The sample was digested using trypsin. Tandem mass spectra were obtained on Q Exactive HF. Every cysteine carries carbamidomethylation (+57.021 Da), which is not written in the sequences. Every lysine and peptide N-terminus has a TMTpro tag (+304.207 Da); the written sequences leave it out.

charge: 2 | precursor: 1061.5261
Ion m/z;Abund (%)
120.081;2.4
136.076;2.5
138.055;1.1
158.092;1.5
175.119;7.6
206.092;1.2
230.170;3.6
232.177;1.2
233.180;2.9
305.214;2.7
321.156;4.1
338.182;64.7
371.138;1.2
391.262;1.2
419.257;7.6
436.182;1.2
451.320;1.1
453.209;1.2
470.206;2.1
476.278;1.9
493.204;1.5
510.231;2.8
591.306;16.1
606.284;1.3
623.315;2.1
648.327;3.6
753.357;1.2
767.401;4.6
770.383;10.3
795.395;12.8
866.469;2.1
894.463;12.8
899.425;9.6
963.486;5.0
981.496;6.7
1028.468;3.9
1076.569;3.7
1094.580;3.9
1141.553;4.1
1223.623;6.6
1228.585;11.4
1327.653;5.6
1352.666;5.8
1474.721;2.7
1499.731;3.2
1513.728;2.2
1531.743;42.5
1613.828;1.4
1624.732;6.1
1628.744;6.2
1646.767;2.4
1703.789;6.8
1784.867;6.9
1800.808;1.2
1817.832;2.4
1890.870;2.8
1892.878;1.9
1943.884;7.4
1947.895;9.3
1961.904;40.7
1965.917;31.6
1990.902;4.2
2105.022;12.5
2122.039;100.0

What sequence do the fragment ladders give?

The precursor is at m/z 1061.5261, its charge is 2+, and its neutral mass is 2121.038 Da.

Starting from water plus a proton (19.018), the y series reads from the C-terminus:
y1 175.119: +156.101 = R
y2 338.182: +163.063 = Y
y3 453.209: +115.027 = D
y4 510.231: +57.022 = G
y5 623.315: +113.084 = L/I
y6 770.383: +147.068 = F
y7 899.425: +129.042 = E
y8 1028.468: +129.043 = E
y9 1141.553: +113.085 = L/I
y10 1228.585: +87.032 = S
y11 1327.653: +99.068 = V
y12 1474.721: +147.068 = F
y13 1531.743: +57.022 = G
y14 1646.767: +115.024 = D
y15 1703.789: +57.022 = G
Delta mass, final y ion to intact peptide (MH+): 418.26 = N with the terminal +304.21

Reading from the N-terminal end, the b series starts at a proton (1.007):
b1 419.257: +418.250 = N with the terminal +304.21
b2 476.278: +57.021 = G
b3 591.306: +115.028 = D
b4 648.327: +57.021 = G
b5 795.395: +147.068 = F
b6 894.463: +99.068 = V
b7 981.496: +87.033 = S
b8 1094.580: +113.084 = L/I
b9 1223.623: +129.043 = E
b10 1352.666: +129.043 = E
b11 1499.731: +147.065 = F
b 1784.867: +285.136 = a gap that fits E + R, or V + W (order open)
Whole peptide (MH+, less water) minus the last b ion: 319.17 = a gap that fits R + Y (order open)

The matching sequence is NGDGFVSLEEFLGDYR, which has a calculated mass of 2121.034 Da. Note that the steps do not separate L from I.

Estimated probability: 99%
Peak labels: imm(F) (120.081), imm(Y) (136.076), y1-NH3+ (158.092), y1+ (175.119), cleaved tag (305.214), y2-NH3+ (321.156), y2+ (338.182), a1+ (391.262), b1+ (419.257), y3-NH3+ (436.182), y3+ (453.209), b2+ (476.278), y4-NH3+ (493.204), y4+ (510.231), b3+ (591.306), y5-NH3+ (606.284), y5+ (623.315), b4+ (648.327), y6-NH3+ (753.357), a5+ (767.401), y6+ (770.383), b5+ (795.395), a6+ (866.469), b6+ (894.463), y7+ (899.425), b7-H2O+ (963.486), b7+ (981.496), y8+ (1028.468), b8-H2O+ (1076.569), b8+ (1094.580), y9+ (1141.553), b9+ (1223.623), y10+ (1228.585), y11+ (1327.653), b10+ (1352.666), y12+ (1474.721), b11+ (1499.731), y13-H2O+ (1513.728), y13+ (1531.743), y14-H2O+ (1628.744), y14+ (1646.767), y15+ (1703.789), b14+ (1784.867), prec+ (2122.039)